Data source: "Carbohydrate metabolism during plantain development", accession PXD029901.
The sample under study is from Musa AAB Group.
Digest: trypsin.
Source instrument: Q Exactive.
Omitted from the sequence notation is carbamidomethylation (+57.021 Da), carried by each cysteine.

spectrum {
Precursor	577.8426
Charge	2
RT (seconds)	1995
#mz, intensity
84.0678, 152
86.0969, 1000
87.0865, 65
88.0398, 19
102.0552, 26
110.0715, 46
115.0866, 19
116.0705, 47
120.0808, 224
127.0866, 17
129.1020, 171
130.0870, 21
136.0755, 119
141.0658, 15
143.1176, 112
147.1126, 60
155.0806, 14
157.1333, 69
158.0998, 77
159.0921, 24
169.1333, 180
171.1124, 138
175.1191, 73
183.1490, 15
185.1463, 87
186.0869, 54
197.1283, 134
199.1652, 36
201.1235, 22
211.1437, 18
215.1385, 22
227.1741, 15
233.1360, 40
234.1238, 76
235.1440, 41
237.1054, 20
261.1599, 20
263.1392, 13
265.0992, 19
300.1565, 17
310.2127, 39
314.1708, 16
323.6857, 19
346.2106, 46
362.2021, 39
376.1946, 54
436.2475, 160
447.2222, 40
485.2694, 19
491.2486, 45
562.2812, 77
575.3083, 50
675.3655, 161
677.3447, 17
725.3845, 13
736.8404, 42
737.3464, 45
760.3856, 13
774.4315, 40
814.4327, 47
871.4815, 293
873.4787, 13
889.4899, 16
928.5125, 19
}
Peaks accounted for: 147.11 y1; 362.20 y4; 491.25 y5; 562.28 y6; 675.37 y7; 774.43 y8; 871.48 y9; 436.25 y9^2+; 171.11 b2; 129.10 y1-H2O; 130.09 y1-NH3; 201.12 y2-NH3; 143.12 a2; 169.13 PV-CO internal; 183.15 IP-CO internal; 197.13 PV internal; 211.14 IP internal; 227.17 LI internal; 310.21 IPV internal; 314.17 LAE internal; 86.10 imm(L/I); 102.06 imm(E)
Proposed sequence: GLIPVLAEGSAK 0.99
Chemical formula: C52H91N13O16; Precursor mass error: -0.0 ppm; Bonds covered: 8 of 11